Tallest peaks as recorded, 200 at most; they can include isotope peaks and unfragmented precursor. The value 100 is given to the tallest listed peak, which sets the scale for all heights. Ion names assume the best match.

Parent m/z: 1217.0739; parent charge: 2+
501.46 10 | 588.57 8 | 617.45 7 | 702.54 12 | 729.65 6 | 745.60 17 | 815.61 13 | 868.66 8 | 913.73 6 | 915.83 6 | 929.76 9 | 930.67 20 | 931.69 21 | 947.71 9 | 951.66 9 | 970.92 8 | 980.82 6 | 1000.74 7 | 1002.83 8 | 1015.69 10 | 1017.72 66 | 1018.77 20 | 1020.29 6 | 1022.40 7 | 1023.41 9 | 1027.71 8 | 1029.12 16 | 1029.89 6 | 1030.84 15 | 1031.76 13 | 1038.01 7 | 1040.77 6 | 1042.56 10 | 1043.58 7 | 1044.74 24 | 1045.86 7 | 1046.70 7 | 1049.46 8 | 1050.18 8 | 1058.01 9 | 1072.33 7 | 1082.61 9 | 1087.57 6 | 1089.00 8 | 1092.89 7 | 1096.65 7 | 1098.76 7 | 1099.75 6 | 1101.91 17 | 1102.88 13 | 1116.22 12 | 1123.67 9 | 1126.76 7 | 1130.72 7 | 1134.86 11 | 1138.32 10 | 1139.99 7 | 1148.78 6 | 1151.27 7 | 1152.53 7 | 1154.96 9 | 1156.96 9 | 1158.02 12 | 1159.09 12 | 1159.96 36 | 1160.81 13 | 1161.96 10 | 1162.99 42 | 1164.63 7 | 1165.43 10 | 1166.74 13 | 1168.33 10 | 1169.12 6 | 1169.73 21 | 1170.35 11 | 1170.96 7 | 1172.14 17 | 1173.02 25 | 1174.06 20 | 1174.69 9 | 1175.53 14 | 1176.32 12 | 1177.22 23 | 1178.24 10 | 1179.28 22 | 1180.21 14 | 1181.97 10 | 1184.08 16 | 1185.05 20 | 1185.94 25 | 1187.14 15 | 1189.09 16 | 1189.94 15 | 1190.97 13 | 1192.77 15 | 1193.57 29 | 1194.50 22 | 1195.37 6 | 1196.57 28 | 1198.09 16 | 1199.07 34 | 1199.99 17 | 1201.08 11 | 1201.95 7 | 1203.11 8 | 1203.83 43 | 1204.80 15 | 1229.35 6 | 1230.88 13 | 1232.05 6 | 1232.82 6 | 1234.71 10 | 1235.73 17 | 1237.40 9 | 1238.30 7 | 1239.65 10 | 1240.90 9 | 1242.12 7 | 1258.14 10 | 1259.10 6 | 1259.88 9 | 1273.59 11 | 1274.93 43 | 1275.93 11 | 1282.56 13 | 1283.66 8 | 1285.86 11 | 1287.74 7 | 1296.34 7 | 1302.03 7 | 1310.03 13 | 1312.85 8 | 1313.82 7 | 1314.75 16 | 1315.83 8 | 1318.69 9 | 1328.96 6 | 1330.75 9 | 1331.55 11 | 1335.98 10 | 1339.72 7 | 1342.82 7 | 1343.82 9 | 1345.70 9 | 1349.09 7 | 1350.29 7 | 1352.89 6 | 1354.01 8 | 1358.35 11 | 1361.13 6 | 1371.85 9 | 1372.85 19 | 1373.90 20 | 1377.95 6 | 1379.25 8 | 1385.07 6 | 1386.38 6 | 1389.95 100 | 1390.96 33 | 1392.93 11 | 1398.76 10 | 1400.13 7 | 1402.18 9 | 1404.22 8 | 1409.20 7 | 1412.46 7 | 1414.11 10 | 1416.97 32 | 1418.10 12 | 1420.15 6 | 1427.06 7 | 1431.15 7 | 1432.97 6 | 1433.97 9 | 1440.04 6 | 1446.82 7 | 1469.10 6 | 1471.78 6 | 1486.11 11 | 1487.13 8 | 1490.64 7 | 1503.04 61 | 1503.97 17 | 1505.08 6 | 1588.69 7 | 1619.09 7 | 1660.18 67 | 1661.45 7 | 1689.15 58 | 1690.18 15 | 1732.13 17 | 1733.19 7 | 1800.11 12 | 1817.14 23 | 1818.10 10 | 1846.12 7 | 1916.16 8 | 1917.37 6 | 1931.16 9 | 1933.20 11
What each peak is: y5 = 501.46, y6 +S = 588.57, y7 +N = 702.54, y8 +I = 815.61, y9 +D = 930.67, y10 +S = 1017.72, y11 +W = 1203.83, y12 +A = 1274.93, y13 +D = 1389.95, y14 +I = 1503.04, y15 +W = 1689.15, y16 +Q = 1817.14, b7 = 745.60, b8 +W = 931.69, b9 +I = 1044.74, b10 +D = 1159.96, b11 +A = 1230.88, b12 +W = 1416.97, b14 +SD = 1619.09, b15 +I = 1732.13, b16 +N = 1846.12, b17 +S = 1933.20, y10-NH3 = 1000.74, y13-H2O = 1371.85, y13-NH3 = 1372.85, y16-NH3 = 1800.11, b9-NH3 = 1027.71, y10+i = 1018.77, b9+i = 1045.86, b10+i = 1160.81, y11+i = 1204.80, b11+i = 1232.05, y12+i = 1275.93, y13-NH3+i = 1373.90, y13+i = 1390.96, b12+i = 1418.10, y15+i = 1690.18, b15+i = 1733.19, y16+i = 1818.10
Proposed sequence: LADAM[Oxidation]VQWIDAWSDINSPEGAK (99%)
Modifications: oxidation on M5; Mass error: +0.6 ppm; Intensity explained: 34%; Bond coverage: 12 of 21; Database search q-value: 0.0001; Neutral mass: 2432.133 Da

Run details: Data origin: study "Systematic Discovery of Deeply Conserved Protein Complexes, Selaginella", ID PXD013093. Taxonomy: Selaginella moellendorffii. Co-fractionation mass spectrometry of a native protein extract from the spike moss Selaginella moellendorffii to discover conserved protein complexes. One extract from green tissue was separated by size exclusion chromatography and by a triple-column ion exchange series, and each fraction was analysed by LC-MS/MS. Experimental condition: run type: fraction series; material: green tissue; extract: native protein extract, size exclusion chromatography; fraction: SEC fraction 20. Protein digestion was performed with trypsin. Instrument | Orbitrap Fusion Lumos. Fragments were measured at unit resolution, so match them within 0.5 m/z.